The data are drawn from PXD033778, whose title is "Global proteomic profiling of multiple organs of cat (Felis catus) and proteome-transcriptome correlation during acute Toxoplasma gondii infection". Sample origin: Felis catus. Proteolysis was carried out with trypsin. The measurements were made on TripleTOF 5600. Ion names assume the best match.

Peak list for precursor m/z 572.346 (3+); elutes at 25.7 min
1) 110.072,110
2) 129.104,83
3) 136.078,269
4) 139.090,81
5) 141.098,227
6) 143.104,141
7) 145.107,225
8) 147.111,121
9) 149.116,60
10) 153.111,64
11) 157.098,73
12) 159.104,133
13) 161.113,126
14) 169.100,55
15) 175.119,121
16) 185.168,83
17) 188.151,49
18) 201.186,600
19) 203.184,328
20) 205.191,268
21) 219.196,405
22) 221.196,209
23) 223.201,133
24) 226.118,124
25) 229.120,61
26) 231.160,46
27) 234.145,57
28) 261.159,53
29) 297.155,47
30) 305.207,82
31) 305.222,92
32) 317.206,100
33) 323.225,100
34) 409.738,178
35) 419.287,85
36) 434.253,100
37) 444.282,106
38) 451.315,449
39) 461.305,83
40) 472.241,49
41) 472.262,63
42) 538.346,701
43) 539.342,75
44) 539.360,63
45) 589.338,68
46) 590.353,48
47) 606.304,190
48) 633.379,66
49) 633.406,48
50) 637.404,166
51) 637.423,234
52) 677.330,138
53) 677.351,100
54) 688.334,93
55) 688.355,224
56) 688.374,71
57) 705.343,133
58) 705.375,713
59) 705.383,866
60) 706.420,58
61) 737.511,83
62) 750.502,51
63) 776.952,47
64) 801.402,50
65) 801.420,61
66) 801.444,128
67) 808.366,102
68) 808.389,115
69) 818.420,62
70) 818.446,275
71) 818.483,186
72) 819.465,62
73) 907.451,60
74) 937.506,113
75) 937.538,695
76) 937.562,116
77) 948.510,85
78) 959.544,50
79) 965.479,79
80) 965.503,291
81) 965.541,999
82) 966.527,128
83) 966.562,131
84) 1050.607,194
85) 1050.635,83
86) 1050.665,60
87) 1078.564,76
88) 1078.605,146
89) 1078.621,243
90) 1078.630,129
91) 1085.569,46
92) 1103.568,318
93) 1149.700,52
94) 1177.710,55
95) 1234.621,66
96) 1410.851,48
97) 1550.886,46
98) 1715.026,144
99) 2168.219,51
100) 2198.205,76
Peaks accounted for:
* 231.16 = b1++
* 409.74 = b4++
* 451.32 = y1
* 461.31 = b1
* 538.35 = y2
* 589.34 = b7++
* 590.35 = b2
* 637.42 = y3
* 688.36 = b3-NH3
* 705.38 = b3
* 750.50 = y4
* 801.44 = b4-NH3
* 818.48 = b4
* 937.54 = a5
* 948.51 = b5-NH3
* 965.54 = b5
* 1078.62 = b6
* 1149.70 = a7
* 1177.71 = b7
* 1715.03 = p
Leading candidate: (+304.21)-REDLFIVSK(+304.21) [0.99]
Chemical formula: C64[13C]14H131N19[15N]2O21 | From protein: NADP-dependent oxidoreductase domain-containing protein (AKR1B1, A0ABI7WVV1) | Position in protein: 70-78 | Organism: Felis catus | Observed mass: 1714.016 Da | Stretches of unproven order: none